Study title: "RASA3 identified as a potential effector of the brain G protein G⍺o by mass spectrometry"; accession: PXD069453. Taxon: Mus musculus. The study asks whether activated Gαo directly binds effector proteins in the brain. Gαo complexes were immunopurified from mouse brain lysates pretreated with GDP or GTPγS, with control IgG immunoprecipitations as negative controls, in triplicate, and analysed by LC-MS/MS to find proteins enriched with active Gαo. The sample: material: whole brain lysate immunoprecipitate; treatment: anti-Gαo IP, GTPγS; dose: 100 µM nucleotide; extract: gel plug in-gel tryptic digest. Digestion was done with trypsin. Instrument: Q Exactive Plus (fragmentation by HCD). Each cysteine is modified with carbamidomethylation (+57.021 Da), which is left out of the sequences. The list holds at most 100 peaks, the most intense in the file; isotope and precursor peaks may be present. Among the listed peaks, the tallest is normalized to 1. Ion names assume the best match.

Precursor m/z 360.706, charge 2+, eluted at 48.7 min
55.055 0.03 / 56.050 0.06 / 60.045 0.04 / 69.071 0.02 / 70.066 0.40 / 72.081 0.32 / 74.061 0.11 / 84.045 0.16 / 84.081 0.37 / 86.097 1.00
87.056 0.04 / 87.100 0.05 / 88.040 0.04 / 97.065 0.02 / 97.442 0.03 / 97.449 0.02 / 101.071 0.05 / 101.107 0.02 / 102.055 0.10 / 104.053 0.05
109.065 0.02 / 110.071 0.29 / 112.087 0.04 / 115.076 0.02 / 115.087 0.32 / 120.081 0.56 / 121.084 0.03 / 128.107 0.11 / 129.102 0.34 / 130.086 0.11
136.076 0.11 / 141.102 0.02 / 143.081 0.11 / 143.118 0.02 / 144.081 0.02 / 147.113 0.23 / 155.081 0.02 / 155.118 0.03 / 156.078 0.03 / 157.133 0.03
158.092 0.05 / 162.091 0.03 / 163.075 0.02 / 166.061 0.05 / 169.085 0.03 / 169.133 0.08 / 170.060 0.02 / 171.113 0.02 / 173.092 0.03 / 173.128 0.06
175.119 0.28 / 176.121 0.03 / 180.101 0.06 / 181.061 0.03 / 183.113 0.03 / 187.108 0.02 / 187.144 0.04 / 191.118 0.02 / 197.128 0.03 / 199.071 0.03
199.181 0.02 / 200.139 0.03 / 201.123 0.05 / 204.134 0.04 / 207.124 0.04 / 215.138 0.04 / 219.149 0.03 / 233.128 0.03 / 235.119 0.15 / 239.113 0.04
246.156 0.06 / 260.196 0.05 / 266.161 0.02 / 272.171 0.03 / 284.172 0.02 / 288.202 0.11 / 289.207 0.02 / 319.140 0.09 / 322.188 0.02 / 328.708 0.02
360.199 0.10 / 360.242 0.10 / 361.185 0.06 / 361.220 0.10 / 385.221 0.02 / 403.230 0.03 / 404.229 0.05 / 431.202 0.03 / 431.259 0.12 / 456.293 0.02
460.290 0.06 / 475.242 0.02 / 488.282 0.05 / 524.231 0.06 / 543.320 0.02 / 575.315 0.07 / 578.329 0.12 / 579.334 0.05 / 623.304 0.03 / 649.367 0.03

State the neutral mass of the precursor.
The m/z less the proton mass (1.00728), all multiplied by 2, is 719.397 Da.

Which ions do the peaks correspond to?
84.08 is imm K-NH3; 86.10 is imm L/I; 87.06 is imm N; 87.10 is imm L/I isotope; 101.11 is imm K; 115.09 is a(2); 120.08 is imm F; 121.08 is imm F isotope; 129.10 is y(1)-H2O; 130.09 is y(1)-NH3; 143.08 is b(2); 147.11 is y(1); 260.20 is y(2); 319.14 is internal-FGN; 431.26 is y(4); 578.33 is y(5); 579.33 is y(5) isotope; 649.37 is y(6)

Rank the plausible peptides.
AAFGNIK (0.98)

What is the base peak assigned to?
The m/z 86.097 peak is imm L/I, meaning the immonium ion of leucine or isoleucine.

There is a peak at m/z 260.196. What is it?
The ion y(2) gives the peak at m/z 260.196; it corresponds to the last 2 residues (IK), charge 1+.

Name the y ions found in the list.
y1, y2, y4, y5 and y6.